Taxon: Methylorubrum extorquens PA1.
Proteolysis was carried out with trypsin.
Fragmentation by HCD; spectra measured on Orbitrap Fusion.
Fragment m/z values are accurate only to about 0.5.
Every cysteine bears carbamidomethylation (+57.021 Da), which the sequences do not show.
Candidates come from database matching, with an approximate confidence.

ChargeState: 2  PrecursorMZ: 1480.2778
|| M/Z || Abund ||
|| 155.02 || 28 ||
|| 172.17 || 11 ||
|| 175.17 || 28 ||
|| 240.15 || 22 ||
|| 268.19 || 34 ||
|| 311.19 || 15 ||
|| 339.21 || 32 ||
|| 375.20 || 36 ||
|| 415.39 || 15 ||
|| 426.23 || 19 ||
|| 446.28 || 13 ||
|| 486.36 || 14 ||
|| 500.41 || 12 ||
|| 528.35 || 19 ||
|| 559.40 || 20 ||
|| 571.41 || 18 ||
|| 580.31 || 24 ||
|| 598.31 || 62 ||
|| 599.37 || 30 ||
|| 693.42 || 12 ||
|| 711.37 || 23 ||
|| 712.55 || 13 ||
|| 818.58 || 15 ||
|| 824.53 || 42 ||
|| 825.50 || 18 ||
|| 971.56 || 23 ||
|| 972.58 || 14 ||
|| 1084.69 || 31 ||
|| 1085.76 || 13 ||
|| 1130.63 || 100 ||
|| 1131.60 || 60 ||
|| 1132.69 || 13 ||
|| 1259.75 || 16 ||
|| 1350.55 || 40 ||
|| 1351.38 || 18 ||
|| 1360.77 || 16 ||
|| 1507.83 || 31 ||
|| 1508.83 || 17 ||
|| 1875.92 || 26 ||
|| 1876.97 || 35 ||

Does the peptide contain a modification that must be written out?
No modifications to list.

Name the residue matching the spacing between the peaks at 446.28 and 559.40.
Delta = 113.12; match: leucine or isoleucine (L/I) (residue mass 113.08).

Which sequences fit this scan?
FLPGIASGDILPTAVFTEPNTGSDLASLR (prob. 99%)

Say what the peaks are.
175.17 -> y1; 375.20 -> y3; 415.39 -> b4; 446.28 -> y4; 500.41 -> a5; 528.35 -> b5; 559.40 -> y5; 571.41 -> a6; 818.58 -> y8; 971.56 -> b10; 972.58 -> b10 iso1; 1084.69 -> b11; 1085.76 -> b11 iso1; 1130.63 -> y11; 1131.60 -> y11 iso1; 1259.75 -> y12; 1350.55 -> y27 2+; 1360.77 -> y13; 1507.83 -> y14; 1508.83 -> y14 iso1; 1875.92 -> y18; 1876.97 -> y18 iso1

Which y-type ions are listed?
y1, y3, y4, y5, y8, y11, y12, y13, y14, y18 and y27.